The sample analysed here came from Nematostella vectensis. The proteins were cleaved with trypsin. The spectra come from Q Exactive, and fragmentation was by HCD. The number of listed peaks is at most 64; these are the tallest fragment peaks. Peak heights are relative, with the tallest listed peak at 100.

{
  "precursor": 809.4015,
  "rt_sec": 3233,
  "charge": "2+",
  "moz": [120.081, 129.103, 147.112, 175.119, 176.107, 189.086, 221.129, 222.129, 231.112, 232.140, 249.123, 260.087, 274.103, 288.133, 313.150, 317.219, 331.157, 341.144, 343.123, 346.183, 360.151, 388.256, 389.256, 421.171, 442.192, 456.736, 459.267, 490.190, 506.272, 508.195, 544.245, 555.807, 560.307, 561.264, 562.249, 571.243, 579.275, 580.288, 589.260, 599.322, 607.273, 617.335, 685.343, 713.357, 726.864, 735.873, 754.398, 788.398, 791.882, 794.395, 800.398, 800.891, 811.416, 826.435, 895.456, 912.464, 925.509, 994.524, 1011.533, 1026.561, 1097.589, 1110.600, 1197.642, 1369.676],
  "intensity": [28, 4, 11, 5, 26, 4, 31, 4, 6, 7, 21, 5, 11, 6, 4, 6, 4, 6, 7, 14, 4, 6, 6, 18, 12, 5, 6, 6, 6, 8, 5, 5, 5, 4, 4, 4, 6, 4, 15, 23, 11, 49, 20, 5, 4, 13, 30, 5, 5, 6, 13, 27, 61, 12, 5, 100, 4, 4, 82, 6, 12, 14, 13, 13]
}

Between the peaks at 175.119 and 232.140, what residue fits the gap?
Here the gap is 57.021, a match for glycine (G) with its residue mass of 57.021.

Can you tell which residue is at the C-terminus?
Residue: arginine (R).

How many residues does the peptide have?
Length: 16 residues.

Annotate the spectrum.
y9 = 912.46; y10 = 1011.53; y8 = 811.42; y6 = 617.34; a2 = 221.13; y7 = 754.40; imm F = 120.08; prec-17^2+ = 800.89; y12^2+ = 599.32; b2 = 249.12; y14^2+ = 685.34; b4 = 421.17; b6-18 = 589.26; y11 = 1110.60; y3 = 346.18; y12 = 1197.64; y14 = 1369.68; prec-18^2+ = 800.40; y15^2+ = 735.87; b6 = 607.27; internal-TGD = 274.10; y2 = 232.14; y10^2+ = 506.27; y4 = 459.27; b3-18 = 288.13; b2-18 = 231.11; a6 = 579.28; b5-18 = 490.19; y8-17 = 794.40; y1 = 175.12; y9^2+ = 456.74; y11^2+ = 555.81; internal-GDS = 260.09; y15-18^2+ = 726.86

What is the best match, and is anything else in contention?
FTGDSVVTGHGTINGR
Conf.: 99%

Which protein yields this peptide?
Propionyl-CoA carboxylase beta chain, mitochondrial (NEMVEDRAFT_v1g188859, A7SED5), residues 110 to 125.

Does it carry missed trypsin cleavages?
No missed sites.